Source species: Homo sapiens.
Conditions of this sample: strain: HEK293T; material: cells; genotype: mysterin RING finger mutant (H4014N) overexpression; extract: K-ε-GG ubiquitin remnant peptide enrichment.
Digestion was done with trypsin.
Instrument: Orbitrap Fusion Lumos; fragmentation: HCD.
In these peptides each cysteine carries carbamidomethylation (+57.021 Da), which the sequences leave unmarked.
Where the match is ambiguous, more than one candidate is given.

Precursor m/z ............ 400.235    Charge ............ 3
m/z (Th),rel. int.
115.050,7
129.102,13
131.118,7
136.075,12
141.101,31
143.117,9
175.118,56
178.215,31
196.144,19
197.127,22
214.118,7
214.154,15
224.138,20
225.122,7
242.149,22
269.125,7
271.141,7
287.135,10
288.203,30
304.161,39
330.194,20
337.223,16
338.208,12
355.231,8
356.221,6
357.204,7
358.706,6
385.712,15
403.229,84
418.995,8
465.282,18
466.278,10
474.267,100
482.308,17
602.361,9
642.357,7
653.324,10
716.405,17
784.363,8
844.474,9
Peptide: QLLQK[+114.0429]AVER
Confidence: 99%
Mods: a diglycine remnant of ubiquitin on K5 | Intensity explained: 57% | Protein: Dual specificity protein kinase TTK (TTK, P33981) | Location: 164-172 | Precursor neutral mass: 1197.683 Da | Order not shown by the fragments: Q1-L2
Assignments:
  175.118 y(1)
  214.154 a(2)
  224.138 b(2)-18
  225.122 b(2)-17
  242.149 b(2)
  287.135 y(2)-17
  304.161 y(2)
  337.223 b(3)-18
  338.208 b(3)-17
  355.231 b(3)
  358.706 y(5)^2
  403.229 y(3)
  465.282 b(4)-18
  474.267 y(4)
  716.405 y(5)